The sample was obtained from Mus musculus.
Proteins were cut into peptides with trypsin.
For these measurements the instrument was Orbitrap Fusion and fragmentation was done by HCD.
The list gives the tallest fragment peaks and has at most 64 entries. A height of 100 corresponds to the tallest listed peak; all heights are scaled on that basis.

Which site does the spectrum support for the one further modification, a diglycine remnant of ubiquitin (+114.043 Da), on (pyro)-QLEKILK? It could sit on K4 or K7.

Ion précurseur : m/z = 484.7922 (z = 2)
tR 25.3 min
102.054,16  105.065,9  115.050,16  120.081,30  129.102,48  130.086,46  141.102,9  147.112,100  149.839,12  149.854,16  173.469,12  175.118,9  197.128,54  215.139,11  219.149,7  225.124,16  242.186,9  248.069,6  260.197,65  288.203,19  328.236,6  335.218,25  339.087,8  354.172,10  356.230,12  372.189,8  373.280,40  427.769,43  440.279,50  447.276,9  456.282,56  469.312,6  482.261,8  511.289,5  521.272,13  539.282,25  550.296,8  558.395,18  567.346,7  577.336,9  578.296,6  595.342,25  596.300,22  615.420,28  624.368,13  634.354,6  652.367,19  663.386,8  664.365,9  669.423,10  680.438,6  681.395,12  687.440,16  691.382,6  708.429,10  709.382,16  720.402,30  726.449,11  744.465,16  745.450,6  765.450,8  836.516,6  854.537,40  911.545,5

Site assignment: K4 ((pyro)-QLEK(gg)ILK). Checked against y1 at 147.112, y2 at 260.197 and y3 at 373.280: K4 fits, no fit for K7.

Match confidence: very high
Assigned peaks:
mz,ion
102.054,E immonium
129.102,y1-H2O
130.086,y1-NH3
147.112,y1
197.128,a2
225.124,b2
242.186,y2-H2O
260.197,y2
354.172,b3
373.280,y3
469.312,internal K(gg)IL
578.296,b4-H2O
596.300,b4
615.420,y4
681.395,a5
691.382,b5-H2O
709.382,b5
726.449,y5-H2O
744.465,y5